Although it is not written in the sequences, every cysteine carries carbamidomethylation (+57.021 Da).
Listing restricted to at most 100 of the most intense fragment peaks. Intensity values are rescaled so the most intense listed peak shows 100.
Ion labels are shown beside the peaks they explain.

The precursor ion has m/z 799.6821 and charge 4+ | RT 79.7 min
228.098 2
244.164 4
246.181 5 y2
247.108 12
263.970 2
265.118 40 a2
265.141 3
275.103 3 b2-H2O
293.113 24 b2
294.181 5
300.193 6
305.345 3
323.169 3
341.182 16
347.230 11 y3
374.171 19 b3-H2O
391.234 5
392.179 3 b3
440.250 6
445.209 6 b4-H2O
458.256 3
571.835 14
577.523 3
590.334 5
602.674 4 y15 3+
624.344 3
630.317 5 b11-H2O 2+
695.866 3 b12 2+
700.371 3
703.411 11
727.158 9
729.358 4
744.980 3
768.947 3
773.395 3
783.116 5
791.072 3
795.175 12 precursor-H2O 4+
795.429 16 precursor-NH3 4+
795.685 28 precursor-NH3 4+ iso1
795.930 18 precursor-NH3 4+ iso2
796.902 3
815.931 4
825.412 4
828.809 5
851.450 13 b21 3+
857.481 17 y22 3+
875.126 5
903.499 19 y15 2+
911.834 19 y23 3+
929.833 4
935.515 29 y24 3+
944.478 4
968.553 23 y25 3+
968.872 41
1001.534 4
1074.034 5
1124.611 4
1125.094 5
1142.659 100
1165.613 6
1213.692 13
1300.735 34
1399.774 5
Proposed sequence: EYVAYSHTGRIIPAIWFRYDLSPITVK - strong, 90%
Mods: none | Monoisotopic mass: 3194.6917 Da | Backbone bonds with an ion: 8 of 26 | Taxon: Homo sapiens | Neutral mass: 3194.699 Da

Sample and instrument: Organism of origin: Homo sapiens. Sample conditions: strain: U2OS; treatment: hydroxyurea; time: 2 h; extract: His10-SUMO-2 conjugate purification (denaturing). The peptides come from proteins digested with trypsin. Frag. method: HCD.